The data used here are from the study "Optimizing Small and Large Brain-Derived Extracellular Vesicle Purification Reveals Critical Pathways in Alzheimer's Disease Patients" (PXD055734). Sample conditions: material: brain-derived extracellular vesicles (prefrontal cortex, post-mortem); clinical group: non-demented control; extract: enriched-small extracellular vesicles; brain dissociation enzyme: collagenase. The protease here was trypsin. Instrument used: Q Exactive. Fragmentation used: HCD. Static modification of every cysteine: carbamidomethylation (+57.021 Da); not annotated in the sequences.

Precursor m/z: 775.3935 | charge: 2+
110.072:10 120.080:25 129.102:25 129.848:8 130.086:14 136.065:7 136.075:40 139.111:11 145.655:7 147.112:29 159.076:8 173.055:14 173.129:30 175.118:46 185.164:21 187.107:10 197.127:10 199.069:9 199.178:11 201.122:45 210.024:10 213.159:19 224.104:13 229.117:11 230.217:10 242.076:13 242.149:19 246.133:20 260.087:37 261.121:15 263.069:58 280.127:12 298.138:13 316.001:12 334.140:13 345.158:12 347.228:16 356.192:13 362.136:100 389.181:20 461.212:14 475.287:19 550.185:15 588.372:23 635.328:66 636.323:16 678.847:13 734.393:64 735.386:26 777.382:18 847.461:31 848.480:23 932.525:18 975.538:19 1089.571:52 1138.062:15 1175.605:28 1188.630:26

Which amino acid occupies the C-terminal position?
R, arginine.

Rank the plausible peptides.
#1 M[Oxidation]DVVNQLVAGGQFR: near certain

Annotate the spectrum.
175.118	y1
635.328	y6
734.393	y7
975.538	y9
1089.571	y10
1188.630	y11
263.069	b2
362.136	b3
461.212	b4
199.069	b2-CH4SO
298.138	b3-CH4SO
334.140	a3
356.192	int. NQL
120.080	Imm-F

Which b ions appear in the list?
b2, b3 and b4.